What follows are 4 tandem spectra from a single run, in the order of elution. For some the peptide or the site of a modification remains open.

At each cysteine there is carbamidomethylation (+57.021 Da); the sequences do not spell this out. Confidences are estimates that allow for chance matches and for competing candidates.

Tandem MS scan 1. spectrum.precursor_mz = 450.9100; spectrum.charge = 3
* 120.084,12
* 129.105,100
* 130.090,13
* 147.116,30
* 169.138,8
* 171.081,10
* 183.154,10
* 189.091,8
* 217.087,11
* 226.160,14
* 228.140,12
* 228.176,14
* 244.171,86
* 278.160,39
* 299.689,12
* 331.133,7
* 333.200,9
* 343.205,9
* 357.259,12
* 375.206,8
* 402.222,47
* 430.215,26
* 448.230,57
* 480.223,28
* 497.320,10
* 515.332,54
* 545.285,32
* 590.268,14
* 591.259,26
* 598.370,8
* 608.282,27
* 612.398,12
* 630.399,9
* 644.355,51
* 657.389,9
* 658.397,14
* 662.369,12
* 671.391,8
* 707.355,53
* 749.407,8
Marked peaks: 644.355 (y6-H2O)
Call: RAVSTSSM[+15.9949]GTLPK
ID confidence: toss-up
Other candidates: VKLNFDMTASPK (long shot)
More than one sequence is compatible with the scan.

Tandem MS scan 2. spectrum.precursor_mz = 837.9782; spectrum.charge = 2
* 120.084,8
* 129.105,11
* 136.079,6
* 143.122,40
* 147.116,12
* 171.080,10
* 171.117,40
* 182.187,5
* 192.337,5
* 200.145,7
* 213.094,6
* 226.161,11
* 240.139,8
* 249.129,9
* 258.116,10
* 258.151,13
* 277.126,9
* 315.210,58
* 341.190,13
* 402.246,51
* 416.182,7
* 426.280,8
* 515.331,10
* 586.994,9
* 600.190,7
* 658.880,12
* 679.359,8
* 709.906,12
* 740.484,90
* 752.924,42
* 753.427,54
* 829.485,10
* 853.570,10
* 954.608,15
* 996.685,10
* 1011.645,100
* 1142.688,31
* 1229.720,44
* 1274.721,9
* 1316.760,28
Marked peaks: 1011.645 (y9), 753.427 (y14 2+ iso1), 1229.720 (y11), 752.924 (y14 2+), 1142.688 (y10), 1316.760 (y12), 658.880 (y12 2+), 853.570 (y7)
Call: AVSTSSMGTLPKRVKI
ID confidence: very likely
Precursor error: -4.8 ppm

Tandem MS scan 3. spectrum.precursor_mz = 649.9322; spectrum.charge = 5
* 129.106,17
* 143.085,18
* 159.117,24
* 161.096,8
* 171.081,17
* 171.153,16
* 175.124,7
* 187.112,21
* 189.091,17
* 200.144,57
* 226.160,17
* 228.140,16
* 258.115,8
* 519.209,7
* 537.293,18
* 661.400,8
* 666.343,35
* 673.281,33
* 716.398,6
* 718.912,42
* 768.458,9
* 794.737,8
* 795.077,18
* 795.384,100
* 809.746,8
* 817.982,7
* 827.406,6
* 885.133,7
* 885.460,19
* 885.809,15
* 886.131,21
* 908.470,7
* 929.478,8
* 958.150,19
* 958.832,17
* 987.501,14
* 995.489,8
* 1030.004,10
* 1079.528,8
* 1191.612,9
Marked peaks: 995.489 (y8)
Call: KEVVIFGAASELFTKKN[+0.9840]INCSIEESFQR
ID confidence: long shot
Other candidates: KEVVIFGAASELFTKKNIN[+0.9840]CSIEESFQR (long shot); KEVVIFGAASELFTKKNINCSIEESFQR with an M+1 precursor (long shot)

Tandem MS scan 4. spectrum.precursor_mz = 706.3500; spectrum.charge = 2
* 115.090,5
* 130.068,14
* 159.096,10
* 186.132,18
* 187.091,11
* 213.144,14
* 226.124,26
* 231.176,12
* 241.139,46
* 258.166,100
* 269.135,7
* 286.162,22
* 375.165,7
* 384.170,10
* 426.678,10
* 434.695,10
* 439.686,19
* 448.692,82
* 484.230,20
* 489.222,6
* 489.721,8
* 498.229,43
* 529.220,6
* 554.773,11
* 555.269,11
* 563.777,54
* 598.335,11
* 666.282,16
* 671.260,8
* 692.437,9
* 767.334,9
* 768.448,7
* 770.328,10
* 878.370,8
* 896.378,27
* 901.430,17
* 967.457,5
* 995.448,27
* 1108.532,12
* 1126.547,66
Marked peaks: 1126.547 (y9), 563.777 (y9 2+), 1108.532 (y9-H2O), 555.269 (y9-NH3 2+), 554.773 (y9-H2O 2+)
Call: ERMVQ[+0.9840]EAEKYK
ID confidence: toss-up

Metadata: Sample species: Homo sapiens. Fragmentation: HCD.